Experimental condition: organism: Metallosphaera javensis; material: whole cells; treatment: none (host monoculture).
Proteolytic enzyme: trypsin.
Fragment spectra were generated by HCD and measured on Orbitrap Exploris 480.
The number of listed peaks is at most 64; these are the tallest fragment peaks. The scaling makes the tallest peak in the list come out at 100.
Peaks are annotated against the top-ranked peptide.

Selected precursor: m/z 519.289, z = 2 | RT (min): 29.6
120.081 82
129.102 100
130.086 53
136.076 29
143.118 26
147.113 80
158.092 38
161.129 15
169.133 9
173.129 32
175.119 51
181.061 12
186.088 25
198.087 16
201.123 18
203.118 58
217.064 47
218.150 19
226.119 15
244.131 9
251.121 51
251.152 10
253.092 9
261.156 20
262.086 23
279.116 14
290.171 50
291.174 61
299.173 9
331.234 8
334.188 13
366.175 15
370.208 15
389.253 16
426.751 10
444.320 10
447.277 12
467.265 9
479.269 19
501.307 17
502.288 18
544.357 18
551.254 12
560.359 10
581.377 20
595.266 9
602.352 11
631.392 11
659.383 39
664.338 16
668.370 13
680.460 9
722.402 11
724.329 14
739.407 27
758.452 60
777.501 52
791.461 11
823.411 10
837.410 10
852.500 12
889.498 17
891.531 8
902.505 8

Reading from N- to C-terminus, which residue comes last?
The residue is lysine (K).

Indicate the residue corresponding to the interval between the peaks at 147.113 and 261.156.
Peak-to-peak difference 114.043; matches asparagine (N), residue mass 114.043.

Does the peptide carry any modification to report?
No.

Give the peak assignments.
y1-H2O 129.102; y1-NH3 130.086; y1 147.113; a2 158.092; b2 186.088; y2-NH3 244.131; y2 261.156; b3 299.173; int LHD 366.175; y6^2 370.208; y7^2 426.751; b5 551.254; y5 602.352; b6 664.338; y6 739.407; y7 852.500

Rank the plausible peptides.
  NALHDLINK [99%]
Likely interfering peptide: M[+15.9949]NPVHILAK/2 at m/z 519.79, with y2 218.150; b2 262.086; y3 331.234; y4 444.320; y5 581.377; b5 595.266; y7 777.501